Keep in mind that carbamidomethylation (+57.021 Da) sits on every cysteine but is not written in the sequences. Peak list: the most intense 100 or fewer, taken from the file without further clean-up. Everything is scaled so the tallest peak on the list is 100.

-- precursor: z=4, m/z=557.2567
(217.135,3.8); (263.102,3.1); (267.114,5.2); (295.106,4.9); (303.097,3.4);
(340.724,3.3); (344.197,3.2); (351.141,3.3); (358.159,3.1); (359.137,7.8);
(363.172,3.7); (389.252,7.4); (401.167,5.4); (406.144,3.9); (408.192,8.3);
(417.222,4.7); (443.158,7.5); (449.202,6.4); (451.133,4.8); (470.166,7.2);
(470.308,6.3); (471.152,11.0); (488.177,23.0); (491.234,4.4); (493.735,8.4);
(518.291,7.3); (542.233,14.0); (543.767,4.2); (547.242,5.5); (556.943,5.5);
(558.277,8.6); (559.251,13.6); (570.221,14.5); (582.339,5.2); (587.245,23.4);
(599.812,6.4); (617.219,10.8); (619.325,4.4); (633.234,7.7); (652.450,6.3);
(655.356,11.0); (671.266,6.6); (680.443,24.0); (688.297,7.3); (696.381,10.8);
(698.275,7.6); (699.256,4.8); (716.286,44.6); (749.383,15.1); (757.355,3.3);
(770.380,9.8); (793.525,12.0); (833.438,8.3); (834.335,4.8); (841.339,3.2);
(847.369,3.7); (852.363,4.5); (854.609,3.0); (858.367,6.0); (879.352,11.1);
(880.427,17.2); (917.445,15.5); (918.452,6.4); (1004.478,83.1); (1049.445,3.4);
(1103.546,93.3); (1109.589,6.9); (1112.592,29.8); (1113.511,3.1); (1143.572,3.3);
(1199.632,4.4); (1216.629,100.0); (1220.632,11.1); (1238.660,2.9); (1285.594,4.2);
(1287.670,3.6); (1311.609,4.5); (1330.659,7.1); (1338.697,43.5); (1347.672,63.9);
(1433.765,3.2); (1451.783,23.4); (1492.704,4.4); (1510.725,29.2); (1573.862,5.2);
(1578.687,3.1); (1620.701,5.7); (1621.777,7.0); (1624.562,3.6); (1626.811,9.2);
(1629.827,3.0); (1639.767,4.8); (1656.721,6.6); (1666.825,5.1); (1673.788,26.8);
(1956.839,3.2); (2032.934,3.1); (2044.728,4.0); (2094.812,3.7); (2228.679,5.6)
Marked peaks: 389.252 y3 | 518.291 y4 | 655.356 y5 | 770.380 y6 | 917.445 y7 | 1004.478 y8 | 1103.546 y9 | 1216.629 y10 | 1347.672 y11 | 1510.725 y12 | 1639.767 y13 | 359.137 b3 | 488.177 b4 | 587.245 b5 | 716.286 b6 | 879.352 b7 | 493.735 y8-H2O++ | 543.767 y9-NH3++ | 599.812 y10-H2O++ | 1330.659 y11-NH3 | 1492.704 y12-H2O | 1621.777 y13-H2O | 470.166 b4-H2O | 698.275 b6-H2O | 559.251 a5 | 688.297 a6 | 1113.511 precursor++ | 263.102 int(FD) | 358.159 int(EVE) | 401.167 int(GDEV) | 408.192 int(YML) | 449.202 int(VSFD) | 918.452 y7 iso1
Best hit: WGDEVEYMLVSFDHENKK
Match confidence: very strong
Other possibilities: nothing close
Modifications: none
Matched intensity: 56%
Cleavages seen: 13 of 17
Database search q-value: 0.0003
Neutral mass: 2224.998 Da

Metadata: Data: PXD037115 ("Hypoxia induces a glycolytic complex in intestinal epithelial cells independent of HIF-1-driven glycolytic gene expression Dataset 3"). The material is from Homo sapiens. Sample conditions: strain: Caco-2; material: cells. Protease: trypsin. Which instrument? Q Exactive. Processing: isotope clusters collapsed and converted to charge 1; other peaks left as measured.